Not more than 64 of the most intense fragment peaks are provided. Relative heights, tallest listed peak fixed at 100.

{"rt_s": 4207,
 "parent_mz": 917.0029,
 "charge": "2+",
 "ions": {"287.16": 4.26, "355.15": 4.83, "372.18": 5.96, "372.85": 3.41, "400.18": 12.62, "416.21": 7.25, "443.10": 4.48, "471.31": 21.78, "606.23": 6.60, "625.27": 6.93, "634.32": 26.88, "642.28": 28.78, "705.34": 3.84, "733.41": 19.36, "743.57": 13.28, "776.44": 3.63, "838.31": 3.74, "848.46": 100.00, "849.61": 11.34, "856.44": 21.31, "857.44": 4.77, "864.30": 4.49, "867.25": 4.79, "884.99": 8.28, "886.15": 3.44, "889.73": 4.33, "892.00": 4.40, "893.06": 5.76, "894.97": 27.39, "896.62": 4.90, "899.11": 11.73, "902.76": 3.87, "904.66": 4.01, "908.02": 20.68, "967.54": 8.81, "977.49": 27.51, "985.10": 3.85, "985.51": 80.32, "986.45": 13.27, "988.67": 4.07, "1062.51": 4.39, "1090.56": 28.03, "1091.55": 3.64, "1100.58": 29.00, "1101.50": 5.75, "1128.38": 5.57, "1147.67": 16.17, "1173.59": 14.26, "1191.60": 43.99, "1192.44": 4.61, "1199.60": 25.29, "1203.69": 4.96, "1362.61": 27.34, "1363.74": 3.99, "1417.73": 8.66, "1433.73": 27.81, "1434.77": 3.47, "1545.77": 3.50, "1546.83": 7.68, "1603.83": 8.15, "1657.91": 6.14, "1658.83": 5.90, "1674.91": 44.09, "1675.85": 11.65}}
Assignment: (tmt)-GLAYVDELTPEQIR (0.99)
Theoretical neutral mass: 1831.9883 Da
Share of listed intensity explained: 76%
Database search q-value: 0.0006
Protein match: Glutamine--tRNA ligase (glnS, Q8X9H8)
Protein positions: 118-131
Observed mass: 1831.991 Da
Order not fixed by the main ion series: P10-E11
Assigned peaks:
287.16 → b1
372.18 → a2
400.18 → b2
416.21 → y3
471.31 → b3
625.27 → y5-NH3
634.32 → b4
642.28 → y5
705.34 → a5
733.41 → b5
743.57 → y6
848.46 → b6
849.61 → b6 13C
856.44 → y7
857.44 → y7 13C
908.02 → p-H2O(2+)
967.54 → y8-H2O
977.49 → b7
985.51 → y8
986.45 → y8 13C
1062.51 → a8
1090.56 → b8
1091.55 → b8 13C
1100.58 → y9
1101.50 → y9 13C
1173.59 → b9-H2O
1191.60 → b9
1192.44 → b9 13C
1199.60 → y10
1362.61 → y11
1363.74 → y11 13C
1417.73 → b11
1433.73 → y12
1434.77 → y12 13C
1545.77 → b12
1546.83 → y13
1658.83 → b13

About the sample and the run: The sample is from Escherichia coli. The sample: strain: DH5-alpha; material: cell lysate digest; medium: LB broth. Protease used: trypsin. Mass spectrometer Orbitrap Fusion, fragmentation CID. Expect fragment mass errors of up to 0.5 m/z.